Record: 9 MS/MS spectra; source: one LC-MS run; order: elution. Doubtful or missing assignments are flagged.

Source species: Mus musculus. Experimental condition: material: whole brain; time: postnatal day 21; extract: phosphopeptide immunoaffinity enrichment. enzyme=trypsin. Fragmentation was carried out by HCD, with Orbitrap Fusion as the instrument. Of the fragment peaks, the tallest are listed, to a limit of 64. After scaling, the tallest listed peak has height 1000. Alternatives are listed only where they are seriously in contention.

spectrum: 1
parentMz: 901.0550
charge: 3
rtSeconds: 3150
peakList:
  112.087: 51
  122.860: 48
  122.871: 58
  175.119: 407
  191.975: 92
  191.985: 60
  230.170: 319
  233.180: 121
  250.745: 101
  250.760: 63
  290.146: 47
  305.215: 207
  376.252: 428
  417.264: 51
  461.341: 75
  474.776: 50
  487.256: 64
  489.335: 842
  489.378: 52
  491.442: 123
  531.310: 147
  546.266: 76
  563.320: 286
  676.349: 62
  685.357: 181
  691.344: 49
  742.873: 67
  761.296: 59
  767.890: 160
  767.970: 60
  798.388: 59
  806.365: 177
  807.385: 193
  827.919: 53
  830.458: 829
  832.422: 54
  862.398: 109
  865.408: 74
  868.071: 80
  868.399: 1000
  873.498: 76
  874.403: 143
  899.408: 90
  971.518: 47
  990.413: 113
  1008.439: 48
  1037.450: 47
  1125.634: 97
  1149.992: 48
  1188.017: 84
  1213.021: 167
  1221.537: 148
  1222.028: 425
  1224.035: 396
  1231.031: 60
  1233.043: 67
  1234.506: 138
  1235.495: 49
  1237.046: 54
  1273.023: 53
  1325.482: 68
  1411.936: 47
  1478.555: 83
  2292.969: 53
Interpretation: (tmtpro)-PEC(cam)DS(ph)DEDEDFK(tmtpro)QQDR 99%
Identified fragments:
precursor-98^3+	868.399
y(1)	175.119
y(6)^2+	563.320
intact tag	305.215
y(10)^2+	807.385
y(8)^2+	685.357
b(4)	806.365
b(2)	531.310
b(6)-98	990.413
y(6)	1125.634
y(12)-98^2+	899.408
b(10)-98	1478.555
y(4)	546.266
y(9)^2+	742.873
y(8)-18^2+	676.349
y(10)-18^2+	798.388
R-17 immonium	112.087
b(3)	691.344
y(2)	290.146

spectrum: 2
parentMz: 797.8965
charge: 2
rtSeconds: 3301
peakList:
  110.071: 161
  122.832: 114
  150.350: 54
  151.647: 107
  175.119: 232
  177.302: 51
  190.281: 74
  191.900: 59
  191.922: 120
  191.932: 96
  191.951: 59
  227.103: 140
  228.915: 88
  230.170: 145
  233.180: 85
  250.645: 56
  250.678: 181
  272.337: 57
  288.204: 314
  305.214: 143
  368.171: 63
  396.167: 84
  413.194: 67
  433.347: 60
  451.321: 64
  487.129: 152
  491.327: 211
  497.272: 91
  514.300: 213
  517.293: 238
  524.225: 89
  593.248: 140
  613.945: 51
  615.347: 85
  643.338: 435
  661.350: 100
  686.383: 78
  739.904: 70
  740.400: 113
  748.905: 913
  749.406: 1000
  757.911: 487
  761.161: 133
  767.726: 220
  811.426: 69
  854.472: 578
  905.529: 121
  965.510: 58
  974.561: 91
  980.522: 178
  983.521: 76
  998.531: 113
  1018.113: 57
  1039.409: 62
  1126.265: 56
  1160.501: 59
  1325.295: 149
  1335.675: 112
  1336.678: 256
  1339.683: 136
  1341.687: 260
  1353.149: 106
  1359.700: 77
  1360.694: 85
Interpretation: (tmtpro)-PDGS(ph)PAATPEIR 99%
Identified fragments:
precursor-98^2+ isotope	749.406
precursor-98^2+	748.905
y(8)	854.472
b(4)-98	643.338
y(2)	288.204
b(2)	517.293
y(1)	175.119
y(4)	514.300
y(10)-98	980.522
intact tag	305.214
y(4)-17	497.272
y(5)	615.347
y(6)	686.383
b(8)-98	983.521
b(6)-98	811.426

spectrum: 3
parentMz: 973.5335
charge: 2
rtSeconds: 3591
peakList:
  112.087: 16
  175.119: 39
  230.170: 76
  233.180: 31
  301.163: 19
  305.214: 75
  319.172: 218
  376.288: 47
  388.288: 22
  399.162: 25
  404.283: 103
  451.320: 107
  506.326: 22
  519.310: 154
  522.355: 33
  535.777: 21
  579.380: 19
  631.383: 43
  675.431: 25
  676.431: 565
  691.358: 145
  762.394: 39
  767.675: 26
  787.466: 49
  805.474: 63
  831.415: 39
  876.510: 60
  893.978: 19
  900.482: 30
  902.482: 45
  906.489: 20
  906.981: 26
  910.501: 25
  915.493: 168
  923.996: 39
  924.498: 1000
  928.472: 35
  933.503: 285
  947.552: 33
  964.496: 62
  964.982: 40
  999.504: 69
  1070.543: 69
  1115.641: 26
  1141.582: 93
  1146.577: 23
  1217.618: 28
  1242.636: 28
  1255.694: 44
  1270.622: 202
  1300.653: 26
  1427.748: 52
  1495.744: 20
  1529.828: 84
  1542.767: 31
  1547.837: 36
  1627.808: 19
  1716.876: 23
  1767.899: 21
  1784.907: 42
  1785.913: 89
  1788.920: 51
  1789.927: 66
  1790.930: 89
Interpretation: (tmtpro)-VN(-nh3)GDASPAAAEPGAK(tmtpro) 70%; alternatively another sequence or form 30%
Identified fragments:
y(4)	676.431
b(11)	1270.622
y(1)	451.320
b(1)	404.283
b(10)	1141.582
intact tag	305.214
b(8)	999.504
b(9)	1070.543
y(5)	805.474
y(6)	876.510
y(13)-18	1427.748
y(5)-18	787.466
a(1)	376.288
y(11)-18	1255.694
b(6)	831.415
b(7)	928.472
y(2)	522.355
y(7)	947.552
y(14)	1542.767
a(11)	1242.636
y(9)	1115.641
b(14)	1495.744
y(3)	579.380

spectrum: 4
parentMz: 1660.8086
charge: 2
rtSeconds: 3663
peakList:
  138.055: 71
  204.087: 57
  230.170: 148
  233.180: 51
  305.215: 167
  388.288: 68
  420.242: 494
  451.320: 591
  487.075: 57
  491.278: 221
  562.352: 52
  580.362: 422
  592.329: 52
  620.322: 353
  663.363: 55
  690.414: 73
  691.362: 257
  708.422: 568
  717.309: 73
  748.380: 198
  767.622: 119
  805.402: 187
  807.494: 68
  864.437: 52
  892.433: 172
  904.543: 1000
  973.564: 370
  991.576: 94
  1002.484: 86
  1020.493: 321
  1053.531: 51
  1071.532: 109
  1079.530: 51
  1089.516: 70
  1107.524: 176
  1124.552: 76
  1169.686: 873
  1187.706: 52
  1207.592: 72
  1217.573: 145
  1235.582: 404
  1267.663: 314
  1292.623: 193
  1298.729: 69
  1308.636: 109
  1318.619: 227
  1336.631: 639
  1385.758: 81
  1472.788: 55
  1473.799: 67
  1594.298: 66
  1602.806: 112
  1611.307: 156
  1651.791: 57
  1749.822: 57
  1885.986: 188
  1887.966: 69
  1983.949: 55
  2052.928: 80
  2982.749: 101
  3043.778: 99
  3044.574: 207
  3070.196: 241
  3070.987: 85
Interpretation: (tmtpro)-DAEAGGSQSQTPGSTASSEPVS(ph)PVQEK(tmtpro) selected as M+1 99%
Identified fragments:
y(5)	904.543
y(8)-98	1169.686
b(11)	1336.631
y(1)	451.320
y(3)	708.422
b(1)	420.242
y(2)	580.362
b(10)	1235.582
y(6)-98	973.564
b(3)	620.322
b(8)	1020.493
y(8)	1267.663
b(4)	691.362
b(11)-18	1318.619
b(2)	491.278
b(5)	748.380
y(16)-98	1885.986
b(6)	805.402
b(9)	1107.524
b(7)	892.433
intact tag	305.215
precursor-98^2+	1611.307
b(10)-18	1217.573
y(6)	1071.532
a(11)	1308.636
b(8)-18	1002.484
y(10)-98	1385.758
b(19)	2052.928
y(3)-18	690.414
a(10)	1207.592
b(9)-18	1089.516
y(9)-98	1298.729
y(4)	807.494
y(11)-98 isotope	1473.799
precursor-17^2+	1651.791
b(16)	1749.822
a(4)	663.363
y(11)-98	1472.788
y(16)	1983.949
a(7)	864.437
a(3)	592.329
y(2)-18	562.352
a(9)	1079.530
y(6)-18	1053.531

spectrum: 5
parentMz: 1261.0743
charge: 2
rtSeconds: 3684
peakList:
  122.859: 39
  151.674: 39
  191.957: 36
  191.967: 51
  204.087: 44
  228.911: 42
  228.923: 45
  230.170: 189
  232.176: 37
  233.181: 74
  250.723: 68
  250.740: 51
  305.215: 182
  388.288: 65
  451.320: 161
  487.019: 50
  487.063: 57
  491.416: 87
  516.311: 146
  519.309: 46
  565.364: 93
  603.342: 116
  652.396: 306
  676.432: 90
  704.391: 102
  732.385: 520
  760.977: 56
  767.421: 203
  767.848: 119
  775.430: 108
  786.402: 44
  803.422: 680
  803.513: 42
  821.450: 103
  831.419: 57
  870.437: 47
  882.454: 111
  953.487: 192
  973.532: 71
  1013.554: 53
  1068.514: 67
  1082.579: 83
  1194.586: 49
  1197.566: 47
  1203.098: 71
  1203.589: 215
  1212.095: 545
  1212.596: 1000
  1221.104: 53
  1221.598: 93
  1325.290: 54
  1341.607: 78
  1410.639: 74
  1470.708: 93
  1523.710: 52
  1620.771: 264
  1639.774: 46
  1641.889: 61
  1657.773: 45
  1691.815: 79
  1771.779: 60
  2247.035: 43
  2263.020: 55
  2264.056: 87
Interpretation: (tmtpro)-PNSEAPLS(ph)GSEDADDSNK(tmtpro) 95%
Identified fragments:
precursor-98^2+ isotope	1212.596
b(5)	803.422
precursor-98^2+	1212.095
b(4)	732.385
y(3)	652.396
y(13)-98	1620.771
y(4)	767.421
y(6)	953.487
intact tag	305.215
y(1)	451.320
b(2)	516.311
b(3)	603.342
y(5)	882.454
a(5)	775.430
a(4)	704.391
b(12)-98	1470.708
y(2)	565.364
b(8)-98	1082.579
y(14)-98	1691.815
y(10)	1341.607
y(11)-98	1410.639
y(7)	1068.514
b(7)	1013.554
y(12)-98	1523.710
y(8)	1197.566
b(5)-17	786.402

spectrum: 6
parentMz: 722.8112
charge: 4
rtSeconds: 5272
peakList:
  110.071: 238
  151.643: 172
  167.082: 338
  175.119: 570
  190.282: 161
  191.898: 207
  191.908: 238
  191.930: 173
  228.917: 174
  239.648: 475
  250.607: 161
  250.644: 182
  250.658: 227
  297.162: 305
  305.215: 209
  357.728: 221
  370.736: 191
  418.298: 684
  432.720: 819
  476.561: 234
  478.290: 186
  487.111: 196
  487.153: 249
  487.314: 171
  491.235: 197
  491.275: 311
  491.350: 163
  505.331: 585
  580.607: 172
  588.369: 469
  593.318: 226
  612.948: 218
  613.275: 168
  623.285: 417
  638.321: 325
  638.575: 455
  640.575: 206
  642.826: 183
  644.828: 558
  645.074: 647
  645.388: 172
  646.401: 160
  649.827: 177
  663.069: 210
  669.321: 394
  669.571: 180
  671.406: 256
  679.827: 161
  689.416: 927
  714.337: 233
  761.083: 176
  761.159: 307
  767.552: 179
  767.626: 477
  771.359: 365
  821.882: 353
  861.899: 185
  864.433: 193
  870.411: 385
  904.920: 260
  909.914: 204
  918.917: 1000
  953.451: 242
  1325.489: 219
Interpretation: (tmtpro)-LSTT(ph)PS(ph)PTNS(ph)LHEDGVDDFRR 65%; alternatively (tmtpro)-LST(ph)TPS(ph)PTNS(ph)LHEDGVDDFRR 30%
Identified fragments for the first candidate:
b(4)-98	689.416
y(7)^2+	432.720
b(1)	418.298
b(2)	505.331
y(1)	175.119
y(3)^2+	239.648
b(3)-18	588.369
y(10)^2+	623.285
y(15)-98^2+	870.411
y(13)-98^2+	771.359
y(14)-98^2+	821.882
y(4)^2+	297.162
H immonium	110.071
y(12)-98^2+	714.337
y(4)	593.318
intact tag	305.215
y(7)	864.433
y(3)	478.290
y(11)^2+	679.827

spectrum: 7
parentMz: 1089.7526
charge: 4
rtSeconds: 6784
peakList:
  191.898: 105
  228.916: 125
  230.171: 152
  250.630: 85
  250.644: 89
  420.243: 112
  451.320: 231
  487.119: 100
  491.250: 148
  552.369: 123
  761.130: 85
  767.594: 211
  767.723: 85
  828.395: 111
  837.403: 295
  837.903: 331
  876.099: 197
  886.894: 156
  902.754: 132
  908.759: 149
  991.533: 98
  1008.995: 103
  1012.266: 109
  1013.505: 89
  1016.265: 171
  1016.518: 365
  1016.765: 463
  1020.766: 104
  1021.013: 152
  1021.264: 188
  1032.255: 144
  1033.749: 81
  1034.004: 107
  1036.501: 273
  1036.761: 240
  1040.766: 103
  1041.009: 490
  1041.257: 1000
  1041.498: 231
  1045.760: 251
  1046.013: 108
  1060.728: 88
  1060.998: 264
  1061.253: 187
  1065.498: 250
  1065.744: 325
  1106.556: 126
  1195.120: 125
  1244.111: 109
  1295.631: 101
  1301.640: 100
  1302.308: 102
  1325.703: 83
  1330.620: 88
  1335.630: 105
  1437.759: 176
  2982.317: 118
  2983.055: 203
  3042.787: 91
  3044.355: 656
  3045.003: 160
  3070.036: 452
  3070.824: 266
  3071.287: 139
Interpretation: (tmtpro)-DELSLEDS(ph)SRGES(ph)PVTADVSRGS(ph)PEC(cam)VGLTETK(tmtpro) 20%; alternatively (tmtpro)-DELSLEDSS(ph)RGES(ph)PVTADVSRGS(ph)PEC(cam)VGLTETK(tmtpro) 20%; alternatively (tmtpro)-DELSLEDS(ph)SRGES(ph)PVTADVS(ph)RGSPEC(cam)VGLTETK(tmtpro) 5%; alternatively another sequence or form 55%
Identified fragments for the first candidate:
y(1)	451.320
y(10)	1437.759
b(7)	1106.556
y(20)-98^2+	1195.120
y(2)	552.369
b(1)	420.243
y(20)^2+	1244.111
b(6)	991.533

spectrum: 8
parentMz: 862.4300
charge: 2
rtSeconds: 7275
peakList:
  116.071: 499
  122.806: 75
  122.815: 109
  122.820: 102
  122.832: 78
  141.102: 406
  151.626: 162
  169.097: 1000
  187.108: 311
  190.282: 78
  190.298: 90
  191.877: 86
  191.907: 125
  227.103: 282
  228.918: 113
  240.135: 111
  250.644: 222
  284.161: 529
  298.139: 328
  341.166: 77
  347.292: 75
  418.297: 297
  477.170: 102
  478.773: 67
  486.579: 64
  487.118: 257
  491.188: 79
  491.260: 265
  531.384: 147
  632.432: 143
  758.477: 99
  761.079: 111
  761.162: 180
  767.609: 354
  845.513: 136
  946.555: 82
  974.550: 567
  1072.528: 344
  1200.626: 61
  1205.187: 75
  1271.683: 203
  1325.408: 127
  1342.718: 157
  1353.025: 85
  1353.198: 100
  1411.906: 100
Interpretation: (tmtpro)-ILTGSS(ph)EPEAAPAP 50%; alternatively (tmtpro)-ILTGS(ph)SEPEAAPAP 50%
Identified fragments for the first candidate:
y(2)-18	169.097
b(7)-98	974.550
y(3)	284.161
y(1)	116.071
b(7)	1072.528
int PEA	298.139
y(2)	187.108
b(1)	418.297
b(10)-98	1271.683
b(11)-98	1342.718
b(2)	531.384
b(3)	632.432
b(6)-98	845.513
int AAP	240.135
b(5)-18	758.477

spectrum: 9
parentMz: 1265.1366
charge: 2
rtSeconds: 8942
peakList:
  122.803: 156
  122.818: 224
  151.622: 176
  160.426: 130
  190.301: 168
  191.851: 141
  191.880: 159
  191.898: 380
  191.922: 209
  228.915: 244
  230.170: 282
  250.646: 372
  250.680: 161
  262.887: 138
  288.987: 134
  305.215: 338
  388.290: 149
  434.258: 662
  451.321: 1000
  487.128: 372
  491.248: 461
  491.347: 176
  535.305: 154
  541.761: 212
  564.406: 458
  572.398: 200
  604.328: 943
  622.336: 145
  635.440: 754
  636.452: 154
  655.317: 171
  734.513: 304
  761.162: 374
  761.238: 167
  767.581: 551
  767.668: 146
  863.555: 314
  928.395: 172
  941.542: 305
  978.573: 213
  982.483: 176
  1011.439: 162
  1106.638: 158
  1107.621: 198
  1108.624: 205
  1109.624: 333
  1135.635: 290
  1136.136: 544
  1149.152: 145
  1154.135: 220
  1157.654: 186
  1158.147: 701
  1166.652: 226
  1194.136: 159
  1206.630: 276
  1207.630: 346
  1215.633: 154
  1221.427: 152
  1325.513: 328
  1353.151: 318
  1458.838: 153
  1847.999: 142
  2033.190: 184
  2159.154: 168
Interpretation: (tmtpro)-ETS(ph)PETS(ph)LIQDEVALK(tmtpro) selected as M+1 55%; alternatively (tmtpro)-ETS(ph)PET(ph)SLIQDEVALK(tmtpro) selected as M+1 40%
Identified fragments for the first candidate:
y(1)	451.321
b(3)-98	604.328
y(3)	635.440
b(1)	434.258
y(2)	564.406
intact tag	305.215
y(5)	863.555
y(4)	734.513
y(6)	978.573
b(5)	928.395
b(6)-18	1011.439
y(7)	1106.638
b(2)	535.305
precursor-98^2+	1215.633